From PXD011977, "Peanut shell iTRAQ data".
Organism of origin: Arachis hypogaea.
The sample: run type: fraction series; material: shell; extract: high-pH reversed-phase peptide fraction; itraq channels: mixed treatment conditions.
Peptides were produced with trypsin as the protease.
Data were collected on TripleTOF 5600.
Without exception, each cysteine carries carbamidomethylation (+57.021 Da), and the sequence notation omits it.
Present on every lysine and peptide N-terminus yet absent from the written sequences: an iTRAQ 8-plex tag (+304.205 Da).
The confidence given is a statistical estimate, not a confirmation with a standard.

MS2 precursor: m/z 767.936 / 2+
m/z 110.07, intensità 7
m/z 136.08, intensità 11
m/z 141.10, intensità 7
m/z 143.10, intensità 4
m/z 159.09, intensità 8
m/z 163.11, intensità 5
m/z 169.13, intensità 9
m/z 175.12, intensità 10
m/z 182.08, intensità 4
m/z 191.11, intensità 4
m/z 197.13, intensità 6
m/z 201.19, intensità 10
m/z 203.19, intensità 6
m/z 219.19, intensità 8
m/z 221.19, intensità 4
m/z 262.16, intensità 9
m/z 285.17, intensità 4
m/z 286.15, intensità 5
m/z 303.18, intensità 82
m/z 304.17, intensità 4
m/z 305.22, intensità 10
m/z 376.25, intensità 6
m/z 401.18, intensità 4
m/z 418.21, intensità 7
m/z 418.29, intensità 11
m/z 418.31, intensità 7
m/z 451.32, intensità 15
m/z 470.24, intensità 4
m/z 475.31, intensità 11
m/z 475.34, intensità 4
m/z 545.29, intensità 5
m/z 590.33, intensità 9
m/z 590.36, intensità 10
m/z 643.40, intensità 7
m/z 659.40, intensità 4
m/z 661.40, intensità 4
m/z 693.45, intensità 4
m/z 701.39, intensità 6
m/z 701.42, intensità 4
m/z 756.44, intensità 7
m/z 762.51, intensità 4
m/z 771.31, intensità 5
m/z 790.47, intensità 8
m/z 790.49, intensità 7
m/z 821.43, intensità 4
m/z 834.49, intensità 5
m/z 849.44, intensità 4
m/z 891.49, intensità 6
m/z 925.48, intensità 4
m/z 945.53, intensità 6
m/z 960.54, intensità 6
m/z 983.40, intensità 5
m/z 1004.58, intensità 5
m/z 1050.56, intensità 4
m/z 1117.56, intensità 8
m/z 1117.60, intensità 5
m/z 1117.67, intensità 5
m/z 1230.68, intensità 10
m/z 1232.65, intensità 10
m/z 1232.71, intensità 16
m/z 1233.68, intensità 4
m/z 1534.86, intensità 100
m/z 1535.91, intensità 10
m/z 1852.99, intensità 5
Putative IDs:
  LGDIMGILN(deam)QR 99%
Modified residues: deamidation on N9 | Formula: C59[13C]7H115N18[15N]O20S | Bond coverage: 9 of 10 | Precursor neutral mass: 1533.857 Da
Assigned peaks: 1534.86 (parent), 303.18 (y2), 1232.71 (b9), 475.31 (b2), 418.29 (b1), 175.12 (y1), 590.36 (b3), 305.22 (tag ion), 1117.56 (y10), 418.21 (y3), 701.39 (y6), 891.49 (b6), 945.53 (y8), 834.49 (b5), 1004.58 (b7), 286.15 (y2-NH3), 1117.67 (b8), 401.18 (y3-NH3), 285.17 (y2-H2O)